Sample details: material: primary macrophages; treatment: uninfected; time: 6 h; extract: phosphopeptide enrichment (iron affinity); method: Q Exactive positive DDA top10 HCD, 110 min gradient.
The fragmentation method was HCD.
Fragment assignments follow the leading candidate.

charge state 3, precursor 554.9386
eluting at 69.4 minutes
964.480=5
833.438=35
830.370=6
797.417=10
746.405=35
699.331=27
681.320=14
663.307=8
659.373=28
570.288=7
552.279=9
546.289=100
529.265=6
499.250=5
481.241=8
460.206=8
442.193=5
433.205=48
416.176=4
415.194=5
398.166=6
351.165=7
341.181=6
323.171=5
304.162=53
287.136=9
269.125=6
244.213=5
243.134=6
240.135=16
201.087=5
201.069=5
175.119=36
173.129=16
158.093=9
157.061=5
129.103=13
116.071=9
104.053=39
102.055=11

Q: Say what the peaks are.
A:
y4 546.289
y2 304.162
y3 433.205
M immonium 104.053
y1 175.119
y7 833.438
y6 746.405
y5 659.373
b7 699.331
b2 240.135
b7-H2O 681.320
E immonium 102.055
y2-NH3 287.136
y1-NH3 158.093
b6-H2O 552.279
b5-H2O 481.241
b6 570.288
b3 341.181
internal-LE 243.134
y4-NH3 529.265
b8 830.370
internal-AE 201.087
y3-H2O 415.194
b5 499.250
b3-H2O 323.171
y8 964.480
y3-NH3 416.176

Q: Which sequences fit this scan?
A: (-17.03)-QKTGTAEMSSILEER
Estimated confidence: 99%

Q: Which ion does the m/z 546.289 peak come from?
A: m/z 546.289 represents y4, namely the last 4 residues (LEER), charge 1+.

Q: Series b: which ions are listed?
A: b2, b3, b5, b6, b7 and b8.

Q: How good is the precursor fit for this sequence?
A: Compared with the calculated m/z (554.9383), the error amounts to +0.6 ppm.

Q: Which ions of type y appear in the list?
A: y1, y2, y3, y4, y5, y6, y7 and y8.